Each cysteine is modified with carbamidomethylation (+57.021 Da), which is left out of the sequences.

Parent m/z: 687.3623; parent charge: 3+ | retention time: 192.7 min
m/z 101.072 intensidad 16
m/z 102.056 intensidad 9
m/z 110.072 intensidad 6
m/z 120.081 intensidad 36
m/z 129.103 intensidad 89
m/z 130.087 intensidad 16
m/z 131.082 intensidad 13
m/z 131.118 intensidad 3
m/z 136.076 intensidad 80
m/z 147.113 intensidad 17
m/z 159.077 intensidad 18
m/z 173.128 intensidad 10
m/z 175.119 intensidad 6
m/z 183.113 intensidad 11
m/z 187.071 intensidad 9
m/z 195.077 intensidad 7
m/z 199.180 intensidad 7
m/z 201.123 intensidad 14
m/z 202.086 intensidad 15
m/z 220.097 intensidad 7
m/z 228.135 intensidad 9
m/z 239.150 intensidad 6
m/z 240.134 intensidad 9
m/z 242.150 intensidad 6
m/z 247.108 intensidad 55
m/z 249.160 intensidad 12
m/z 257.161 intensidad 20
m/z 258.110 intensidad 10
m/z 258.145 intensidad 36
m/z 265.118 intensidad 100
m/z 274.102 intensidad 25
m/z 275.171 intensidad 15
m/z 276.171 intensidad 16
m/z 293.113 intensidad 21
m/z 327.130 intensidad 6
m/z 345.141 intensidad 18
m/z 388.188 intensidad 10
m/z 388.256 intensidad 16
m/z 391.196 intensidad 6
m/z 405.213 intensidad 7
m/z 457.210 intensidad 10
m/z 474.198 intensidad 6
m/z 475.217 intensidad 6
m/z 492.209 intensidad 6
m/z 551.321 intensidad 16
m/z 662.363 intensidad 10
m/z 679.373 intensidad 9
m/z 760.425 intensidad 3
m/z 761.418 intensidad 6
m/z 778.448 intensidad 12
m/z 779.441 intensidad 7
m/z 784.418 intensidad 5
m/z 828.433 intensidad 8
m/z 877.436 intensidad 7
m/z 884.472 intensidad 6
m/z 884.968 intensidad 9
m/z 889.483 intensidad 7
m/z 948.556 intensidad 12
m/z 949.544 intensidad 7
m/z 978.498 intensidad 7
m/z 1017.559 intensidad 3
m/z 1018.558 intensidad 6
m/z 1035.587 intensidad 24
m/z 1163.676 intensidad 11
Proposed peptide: EYLSADAFKSGIVQYLQK (near certain)
PTMs: none; Molecular formula: C95H146N22O29; Intensity explained: 79%; Bond coverage: 11 of 17; Measured neutral mass: 2059.065 Da; Residues whose order the peaks leave open: E1-Y2, L3-S4, A5-F8, G11-I12
Ion assignments: 101.072 (immonium Q); 102.056 (a1+); 120.081 (immonium F); 129.103 (y1-H2O+); 130.087 (y1-NH3+); 131.082 (int. SA-CO); 136.076 (immonium Y); 147.113 (y1+); 159.077 (int. SA); 173.128 (int. LS-CO); 183.113 (int. LS-H2O); 187.071 (int. AD); 201.123 (int. LS); 228.135 (int. VQ); 242.150 (int. LQ); 257.161 (y2-H2O+); 258.110 (int. ADA); 258.145 (y2-NH3+); 265.118 (a2+); 274.102 (int. SAD); 275.171 (y2+); 276.171 (int. FK); 293.113 (b2+); 345.141 (int. SADA); 388.188 (b3-H2O+); 388.256 (y3+); 391.196 (int. VQY); 405.213 (int. QYL); 475.217 (b4-H2O+); 551.321 (y4+); 662.363 (y5-NH3+); 679.373 (y5+); 761.418 (y6-NH3+); 778.448 (y6+); 784.418 (y14++); 884.472 (y16++); 884.968 (y16++ isotope); 948.556 (y8+); 1017.559 (y9-H2O+); 1018.558 (y9-NH3+); 1035.587 (y9+); 1163.676 (y10+)

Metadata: The analysed material came from Homo sapiens. Experimental condition: material: peripheral blood mononuclear cells; treatment: inflammatory stimulation; extract: cytoplasmic protein fraction; method: Q Exactive, shotgun LC-MS/MS. The protease here was trypsin. The data were collected using HCD fragmentation.